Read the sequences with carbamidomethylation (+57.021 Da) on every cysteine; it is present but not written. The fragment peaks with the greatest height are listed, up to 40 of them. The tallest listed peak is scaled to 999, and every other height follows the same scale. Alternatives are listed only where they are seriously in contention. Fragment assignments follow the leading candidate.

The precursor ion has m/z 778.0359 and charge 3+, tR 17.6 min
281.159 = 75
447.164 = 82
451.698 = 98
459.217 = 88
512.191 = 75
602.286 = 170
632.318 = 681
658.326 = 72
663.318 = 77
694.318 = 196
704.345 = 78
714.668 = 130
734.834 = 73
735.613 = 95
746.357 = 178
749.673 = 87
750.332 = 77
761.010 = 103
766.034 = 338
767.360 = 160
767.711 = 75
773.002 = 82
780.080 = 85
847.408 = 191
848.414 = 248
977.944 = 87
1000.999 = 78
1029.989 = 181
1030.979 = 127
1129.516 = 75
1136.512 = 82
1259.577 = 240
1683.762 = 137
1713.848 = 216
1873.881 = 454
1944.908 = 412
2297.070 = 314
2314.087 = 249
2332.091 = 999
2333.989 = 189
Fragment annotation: internal TNAC at 447.164 | b5 at 459.217 | y10++ at 602.286 | y5 at 632.318 | b14-NH3++ at 734.834 | y6 at 746.357 | y7 at 847.408 | y15-H2O++ at 848.414 | y18++ at 1029.989 | b11 at 1129.516 | b16-NH3 at 1683.762 | y15 at 1713.848 | y16 at 1873.881 | y17 at 1944.908 | p at 2332.091
Ranking:
- ATTNACDKPIGPCVTNPCVTR (prob. 0.90)
Mods: only the fixed ones
Precursor mass error: +3.8 ppm
Matched intensity: 56%
From protein: Keratin, type I cuticular Ha3-II (Krt33b, Q61897)
Protein positions: 373-393
Measured neutral mass: 2331.086 Da
Peptide ends: one end was not made by the enzyme
Residues whose order the peaks leave open: A1-T3, D7-G11, P12-V14, P17-R21

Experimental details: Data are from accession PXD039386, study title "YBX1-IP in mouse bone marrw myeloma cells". The biological source of the sample is Mus musculus. Enzyme: trypsin. For these measurements the instrument was Q Exactive HF and fragmentation was done by CID.